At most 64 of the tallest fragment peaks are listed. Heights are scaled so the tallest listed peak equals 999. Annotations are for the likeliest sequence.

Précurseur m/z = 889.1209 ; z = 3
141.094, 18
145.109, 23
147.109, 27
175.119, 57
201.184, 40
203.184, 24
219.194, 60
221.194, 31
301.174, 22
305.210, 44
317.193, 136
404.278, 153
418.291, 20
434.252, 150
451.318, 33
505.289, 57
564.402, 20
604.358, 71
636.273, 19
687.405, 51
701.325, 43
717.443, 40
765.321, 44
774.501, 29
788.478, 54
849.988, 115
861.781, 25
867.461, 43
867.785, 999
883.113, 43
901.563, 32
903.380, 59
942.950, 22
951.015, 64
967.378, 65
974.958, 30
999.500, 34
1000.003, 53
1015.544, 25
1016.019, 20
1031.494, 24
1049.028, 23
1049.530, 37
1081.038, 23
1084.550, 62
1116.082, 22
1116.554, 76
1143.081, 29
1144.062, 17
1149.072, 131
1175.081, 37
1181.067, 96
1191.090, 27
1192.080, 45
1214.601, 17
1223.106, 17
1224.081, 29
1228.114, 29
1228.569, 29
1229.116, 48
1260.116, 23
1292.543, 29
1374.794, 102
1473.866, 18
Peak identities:
175.119: y1
317.193: y3
636.273: y6
765.321: y7
967.378: y9
1292.543: y12
974.958: y18++
1031.494: y19++
1081.038: y20++
1116.554: y21++
434.252: b1
505.289: b2
604.358: b3
717.443: b4
788.478: b5
901.563: b6
687.405: b10++
849.988: b13++
951.015: b15++
1015.544: b16++
1175.081: b19++
701.325: y7-CH4SO
903.380: y9-CH4SO
942.950: y18-CH4SO++
999.500: y19-CH4SO++
1049.028: y20-CH4SO++
1084.550: y21-CH4SO++
867.785: precursor-CH4SO+++
883.113: precursor-H2O+++
305.210: whole tag
1000.003: y19-CH4SO++ 13C
1049.530: y20-CH4SO++ 13C
Best hit: [+304.2054]-EAVLALTNTRPLDSDEGM[+15.9949]DAAR
ID confidence: very strong, 99%
Chemical formula: C103[13C]7H185N32[15N]O41S
Bond coverage: 12 of 21

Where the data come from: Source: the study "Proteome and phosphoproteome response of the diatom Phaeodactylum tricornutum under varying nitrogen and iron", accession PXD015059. Sample origin: Phaeodactylum tricornutum. Recorded for this sample: material: cells. enzyme=trypsin. Tandem mass spectra were obtained on LTQ Orbitrap Velos.